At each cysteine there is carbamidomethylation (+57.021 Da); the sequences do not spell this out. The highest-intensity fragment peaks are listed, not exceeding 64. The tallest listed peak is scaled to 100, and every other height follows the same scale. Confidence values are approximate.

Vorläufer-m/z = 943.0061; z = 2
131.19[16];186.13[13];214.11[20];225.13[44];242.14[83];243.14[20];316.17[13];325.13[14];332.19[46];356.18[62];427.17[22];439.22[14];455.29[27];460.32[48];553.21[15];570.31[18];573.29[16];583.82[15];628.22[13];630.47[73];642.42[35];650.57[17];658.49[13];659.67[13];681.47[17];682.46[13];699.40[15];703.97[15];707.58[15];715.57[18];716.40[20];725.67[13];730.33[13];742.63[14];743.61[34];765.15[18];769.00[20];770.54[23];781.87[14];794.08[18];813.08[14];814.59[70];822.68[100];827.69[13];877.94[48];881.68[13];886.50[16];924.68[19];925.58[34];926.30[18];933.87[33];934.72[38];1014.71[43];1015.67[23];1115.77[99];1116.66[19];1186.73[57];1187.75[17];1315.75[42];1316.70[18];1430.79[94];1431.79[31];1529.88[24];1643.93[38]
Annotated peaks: 822.68 (y17²⁺) | 1115.77 (y12) | 1430.79 (y15) | 242.14 (b2) | 630.47 (y7) | 814.59 (y9) | 356.18 (b3) | 1186.73 (y13) | 460.32 (y5) | 332.19 (y4) | 225.13 (b2-NH3) | 1014.71 (y11) | 1315.75 (y14) | 1643.93 (y17) | 743.61 (y8) | 933.87 (prec-H2O²⁺) | 1431.79 (y15 13C) | 455.29 (b4) | 1529.88 (y16) | 1015.67 (y11 13C) | 770.54 (b7) | 214.11 (a2) | 1116.66 (y12 13C) | 570.31 (b5) | 1316.70 (y14 13C) | 681.47 (b6-H2O) | 1187.75 (y13 13C) | 573.29 (y6) | 886.50 (y18²⁺) | 699.40 (b6) | 553.21 (b5-NH3) | 658.49 (y14²⁺)
ID: IQNVDEATAEALGLKGGAK
Reliability: 0.99
Modified residues: none
Cleavages seen: 14 of 18
Neutral mass: 1883.998 Da

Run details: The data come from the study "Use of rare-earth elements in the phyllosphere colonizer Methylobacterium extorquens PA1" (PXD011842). Sample species: Methylorubrum extorquens PA1. Sample conditions: strain: PA1; material: bacterial cells. Digestion enzyme: trypsin. Acquired on Orbitrap Fusion with HCD. Fragments were measured at unit resolution, so match them within 0.5 m/z.